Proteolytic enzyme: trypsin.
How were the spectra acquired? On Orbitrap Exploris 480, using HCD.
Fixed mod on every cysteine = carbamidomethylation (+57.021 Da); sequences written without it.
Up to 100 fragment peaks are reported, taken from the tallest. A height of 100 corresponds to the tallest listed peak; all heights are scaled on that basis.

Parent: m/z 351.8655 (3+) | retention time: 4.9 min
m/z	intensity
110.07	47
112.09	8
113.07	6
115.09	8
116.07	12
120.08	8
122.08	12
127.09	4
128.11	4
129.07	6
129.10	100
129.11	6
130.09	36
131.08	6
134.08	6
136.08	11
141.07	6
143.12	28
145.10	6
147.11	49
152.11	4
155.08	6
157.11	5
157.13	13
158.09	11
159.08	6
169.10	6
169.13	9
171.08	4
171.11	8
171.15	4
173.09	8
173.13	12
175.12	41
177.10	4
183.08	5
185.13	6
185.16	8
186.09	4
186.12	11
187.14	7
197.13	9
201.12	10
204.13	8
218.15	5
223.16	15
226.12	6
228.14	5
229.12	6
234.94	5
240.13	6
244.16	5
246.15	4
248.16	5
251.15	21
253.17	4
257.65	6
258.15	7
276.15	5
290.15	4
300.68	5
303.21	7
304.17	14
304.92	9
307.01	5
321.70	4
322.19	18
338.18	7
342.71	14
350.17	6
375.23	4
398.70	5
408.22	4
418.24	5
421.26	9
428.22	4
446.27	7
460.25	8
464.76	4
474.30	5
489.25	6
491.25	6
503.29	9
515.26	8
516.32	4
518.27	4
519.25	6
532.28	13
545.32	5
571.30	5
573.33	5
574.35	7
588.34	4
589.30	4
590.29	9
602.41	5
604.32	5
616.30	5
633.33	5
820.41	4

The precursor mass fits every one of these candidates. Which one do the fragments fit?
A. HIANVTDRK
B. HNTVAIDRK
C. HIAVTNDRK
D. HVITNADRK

HIAVTNDRK (C).

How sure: confident
Peaks accounted for: 110.07: imm. H, 112.09: imm. R-NH3, 129.10: y1-H2O, 129.11: imm. R, 130.09: y1-NH3, 147.11: y1, 152.11: y2^2, 223.16: a2, 251.15: b2, 303.21: y2, 304.17: b3-H2O, 322.19: b3, 418.24: y3, 421.26: b4, 515.26: y4-NH3, 532.28: y4, 616.30: y5-NH3, 633.33: y5